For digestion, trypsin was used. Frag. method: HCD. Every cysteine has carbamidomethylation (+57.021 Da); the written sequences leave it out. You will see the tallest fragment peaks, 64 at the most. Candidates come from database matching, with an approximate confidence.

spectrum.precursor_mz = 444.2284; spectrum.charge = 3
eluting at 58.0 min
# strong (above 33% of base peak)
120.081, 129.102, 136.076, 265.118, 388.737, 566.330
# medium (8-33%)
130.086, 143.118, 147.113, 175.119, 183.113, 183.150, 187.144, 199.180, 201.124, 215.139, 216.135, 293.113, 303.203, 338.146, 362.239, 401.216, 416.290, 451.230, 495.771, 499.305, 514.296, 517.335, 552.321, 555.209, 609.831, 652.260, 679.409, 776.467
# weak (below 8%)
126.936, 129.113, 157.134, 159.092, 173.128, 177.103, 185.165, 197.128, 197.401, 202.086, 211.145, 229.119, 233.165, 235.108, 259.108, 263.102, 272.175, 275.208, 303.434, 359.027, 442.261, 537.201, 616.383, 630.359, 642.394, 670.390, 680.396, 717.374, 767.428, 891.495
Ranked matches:
* YEFDPLGFSKK (confidence 0.99)
Theoretical neutral mass: 1329.6605 Da
Share of listed intensity explained: 64%
Bonds covered: 8 of 10
Stretches of unproven order: Y1-E2, G7-F8
Identified fragments: Imm-F (120.081), y_1-H2O (129.102), y_1-NH3 (130.086), Imm-Y (136.076), y_1 (147.113), internal PL-CO (183.150), internal PL (211.145), internal SK (216.135), internal FS (235.108), internal FD (263.102), a_2 (265.118), y_2 (275.208), b_2 (293.113), y_3 (362.239), y_7 2+ (388.737), b_4-H2O (537.201), b_4 (555.209), y_5 (566.330), internal PLGFSK (630.359), b_5 (652.260), y_6 (679.409), y_7 (776.467), y_8 (891.495)
Likely co-fragmented peptide: EHALLSYTLGVK [z=3] - y_3 (303.203), b_3 (338.146), y_4 (416.290), b_4 (451.230), y_5 (517.335), y_6 (680.396), y_7 (767.428)